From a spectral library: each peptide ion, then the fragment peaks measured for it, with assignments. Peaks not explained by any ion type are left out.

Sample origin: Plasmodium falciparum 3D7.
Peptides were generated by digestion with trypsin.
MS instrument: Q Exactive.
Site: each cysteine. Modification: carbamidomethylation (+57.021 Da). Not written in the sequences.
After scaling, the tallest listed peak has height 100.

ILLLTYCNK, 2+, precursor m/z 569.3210
(199.180, 100) (a2+); (911.466, 85) (y7+); (227.175, 82) (b2+); (685.296, 59) (y5+); (798.380, 55) (y6+); (584.248, 29) (y4+)
(421.184, 22) (y3+); (340.259, 19) (b3+); (129.102, 13) (y1-H2O+); (136.076, 11) (immonium Y); (261.155, 6) (y2+); (403.174, 5) (y3-H2O+)
(147.113, 3) (y1+); (275.080, 3) (int CN); (133.043, 2) (immonium C(cam))
How sure: 0.99

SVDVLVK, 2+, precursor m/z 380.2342
(159.113, 100) (a2+); (573.360, 79) (y5+); (328.186, 44) (int DVL); (187.108, 21) (b2+); (246.181, 20) (y2+); (215.103, 20) (int VD)
(359.264, 11) (y3+); (458.337, 11) (y4+); (147.113, 10) (y1+); (129.102, 8) (y1-H2O+); (427.255, 6) (int VDVL); (672.428, 4) (y6+)
(302.133, 4) (b3+); (130.086, 4) (y1-NH3+); (185.166, 3) (int VL-CO); (228.170, 3) (y2-H2O+); (213.160, 3) (int VL); (555.351, 1) (y5-H2O+)
(314.170, 1) (int VDV)
How sure: 0.99

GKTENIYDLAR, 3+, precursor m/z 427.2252
(474.266, 100) (y4+); (136.076, 69) (immonium Y); (637.330, 69) (y5+); (359.240, 60) (y3+); (175.119, 31) (y1+); (530.259, 16) (b5+)
(513.233, 16) (b5-NH3+); (643.344, 14) (b6+); (246.156, 10) (y2+); (186.125, 9) (b2+); (345.141, 7) (int TEN); (158.093, 7) (y1-NH3+)
(231.097, 4) (int TE); (279.097, 4) (int YD); (287.172, 4) (b3+); (229.127, 3) (y2-NH3+); (619.321, 3) (y5-H2O+); (342.213, 2) (y3-NH3+)
(251.104, 2) (int YD-CO); (200.140, 2) (int NI-CO); (228.135, 1) (int NI)
How sure: 0.99